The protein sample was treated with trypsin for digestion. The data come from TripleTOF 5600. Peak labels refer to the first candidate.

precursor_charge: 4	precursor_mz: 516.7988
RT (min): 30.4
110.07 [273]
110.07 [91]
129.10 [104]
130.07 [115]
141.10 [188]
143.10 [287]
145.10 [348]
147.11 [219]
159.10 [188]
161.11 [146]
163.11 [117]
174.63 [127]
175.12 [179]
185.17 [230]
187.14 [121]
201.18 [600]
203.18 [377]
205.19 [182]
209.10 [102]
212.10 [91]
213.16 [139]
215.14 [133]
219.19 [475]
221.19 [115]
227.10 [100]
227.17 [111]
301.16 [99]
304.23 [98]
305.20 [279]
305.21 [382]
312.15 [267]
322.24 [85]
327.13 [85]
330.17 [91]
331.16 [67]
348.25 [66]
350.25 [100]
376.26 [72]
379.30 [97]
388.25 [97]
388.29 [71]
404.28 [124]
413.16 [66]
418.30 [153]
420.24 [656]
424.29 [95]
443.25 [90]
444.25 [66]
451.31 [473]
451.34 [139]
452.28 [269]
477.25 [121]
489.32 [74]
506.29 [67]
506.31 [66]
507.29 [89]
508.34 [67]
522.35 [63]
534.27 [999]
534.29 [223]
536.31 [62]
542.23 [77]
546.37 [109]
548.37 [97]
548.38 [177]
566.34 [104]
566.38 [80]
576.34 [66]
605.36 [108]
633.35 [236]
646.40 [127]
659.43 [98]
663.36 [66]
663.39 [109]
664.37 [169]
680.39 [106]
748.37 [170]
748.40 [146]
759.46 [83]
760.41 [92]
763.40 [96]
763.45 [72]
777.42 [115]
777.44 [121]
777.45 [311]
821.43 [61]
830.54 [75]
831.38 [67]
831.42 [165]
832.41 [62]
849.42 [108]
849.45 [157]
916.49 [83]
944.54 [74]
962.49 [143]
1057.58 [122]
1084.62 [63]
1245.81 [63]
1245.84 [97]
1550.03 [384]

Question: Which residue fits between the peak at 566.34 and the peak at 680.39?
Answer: The gap equals 114.05 and corresponds to asparagine (N), which has a residue mass of 114.04.

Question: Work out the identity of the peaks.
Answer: whole tag = 305.21, b1 = 420.24, internal-DTLI = 443.25, y1 = 451.31, a2 = 506.29, b2 = 534.27, y2 = 566.34, a3 = 605.36, b3 = 633.35, y3-NH3 = 663.36, y3 = 680.39, b4 = 748.37, y4-NH3 = 760.41, y4 = 777.44, b5-H2O = 831.42, b5-NH3 = 832.41, b5 = 849.42, b6 = 962.49, b7-H2O = 1057.58

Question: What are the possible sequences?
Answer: (+304.21)-DNVDTLIVIPNDK(+304.21)
P(correct): 0.99

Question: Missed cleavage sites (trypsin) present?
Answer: The peptide contains none.

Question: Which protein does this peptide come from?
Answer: Uncharacterized protein (Ahy_A02g005616, A0A445E7R6), residues 273 to 285 (not unique: other genes encoding it, 3).

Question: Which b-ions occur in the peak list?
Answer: b1, b2, b3, b4, b5 and b6.